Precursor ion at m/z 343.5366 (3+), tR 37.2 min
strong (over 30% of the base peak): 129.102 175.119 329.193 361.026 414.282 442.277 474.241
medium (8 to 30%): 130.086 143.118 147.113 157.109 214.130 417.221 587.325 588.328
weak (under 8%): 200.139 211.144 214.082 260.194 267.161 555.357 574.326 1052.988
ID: RTALLGGGQR - almost certain, 99%
Modified residues: none; Chemical formula: C42H77N17O13; Precursor mass error: -0.7 ppm; Protein: Propionyl-CoA carboxylase beta chain, mitochondrial (PCCB, P05166); Protein positions: 44-53; Organism: Homo sapiens; Neutral mass: 1027.588 Da; Order not shown by the fragments: R1-A3, G7-Q9
Assigned peaks: 157.109 [y1-H2O]; 175.119 [y1]; 329.193 [b3]; 414.282 [a4]; 417.221 [y4]; 442.277 [b4]; 474.241 [y5]; 555.357 [b5]; 587.325 [y6]

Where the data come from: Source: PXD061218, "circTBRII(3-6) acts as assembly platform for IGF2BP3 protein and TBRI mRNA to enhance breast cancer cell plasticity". Material from Homo sapiens was analysed. Recorded for this sample: strain: MDA-MB-231; material: cell lysate; extract: RNA pull-down with biotinylated antisense probe, on-bead tryptic digest. The sample was digested using trypsin. Fragmentation: HCD; instrument: Orbitrap Exploris 480.